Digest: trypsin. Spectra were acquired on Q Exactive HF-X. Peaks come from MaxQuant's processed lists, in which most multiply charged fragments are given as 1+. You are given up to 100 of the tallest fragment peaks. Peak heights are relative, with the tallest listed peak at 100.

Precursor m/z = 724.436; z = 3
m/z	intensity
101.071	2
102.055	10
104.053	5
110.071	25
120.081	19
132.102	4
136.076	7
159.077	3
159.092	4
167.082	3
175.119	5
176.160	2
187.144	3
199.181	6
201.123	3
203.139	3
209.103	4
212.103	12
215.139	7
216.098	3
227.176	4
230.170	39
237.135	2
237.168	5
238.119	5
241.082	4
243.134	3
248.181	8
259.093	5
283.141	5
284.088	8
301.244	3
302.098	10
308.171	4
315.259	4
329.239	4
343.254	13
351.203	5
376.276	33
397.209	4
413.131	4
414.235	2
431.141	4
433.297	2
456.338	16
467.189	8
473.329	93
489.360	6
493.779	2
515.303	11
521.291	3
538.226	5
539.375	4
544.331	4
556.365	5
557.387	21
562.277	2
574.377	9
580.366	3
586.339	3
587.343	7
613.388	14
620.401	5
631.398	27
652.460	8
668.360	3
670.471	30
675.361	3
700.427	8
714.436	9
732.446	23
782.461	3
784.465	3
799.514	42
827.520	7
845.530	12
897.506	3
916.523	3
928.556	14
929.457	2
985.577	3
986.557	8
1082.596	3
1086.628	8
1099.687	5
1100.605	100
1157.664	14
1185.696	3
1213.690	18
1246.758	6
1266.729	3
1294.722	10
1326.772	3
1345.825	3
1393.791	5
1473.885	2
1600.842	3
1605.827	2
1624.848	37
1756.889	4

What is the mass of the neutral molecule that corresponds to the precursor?
Evaluating 3 × (m/z − 1.00728) gives 2170.286 Da.

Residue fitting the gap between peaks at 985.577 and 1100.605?
The gap amounts to 115.028; the matching residue is aspartate (D) at residue mass 115.027.

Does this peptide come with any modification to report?
Yes. Mods: a TMT 6/10/11-plex tag on the N-terminus and a TMT 6/10/11-plex tag on K16.

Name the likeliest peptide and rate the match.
{"[TMT6plex]-IITLEEGDIILTGTPK[TMT6plex]": 0.99}

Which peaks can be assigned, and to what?
imm(E) 102.055 | internal TG 159.077 | internal IT-CO 187.144 | internal II-CO 199.181 | internal IT 215.139 | internal II 227.176 | tag ion 230.170 | y2^2 237.168 | internal EE-H2O 241.082 | internal LE 243.134 | internal EE 259.093 | internal EGD-H2O 284.088 | internal EGD 302.098 | a1 315.259 | b1 343.254 | y1 376.276 | internal EEGD 431.141 | b2 456.338 | y2 473.329 | b3-H2O 539.375 | y3-H2O 556.365 | b3 557.387 | y3 574.377 | y4-H2O 613.388 | y4 631.398 | b4-H2O 652.460 | b4 670.471 | y5-H2O 714.436 | y5 732.446 | b5 799.514 | y6-H2O 827.520 | y6 845.530 | b6 928.556 | b7 985.577 | b8-H2O 1082.596 | b8 1100.605 | a9 1185.696 | b9 1213.690 | b10 1326.772

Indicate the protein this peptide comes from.
Oxaloacetate tautomerase FAHD1, mitochondrial (FAHD1, Q6P587), residues 176 to 191.

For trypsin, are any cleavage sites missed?
No, none.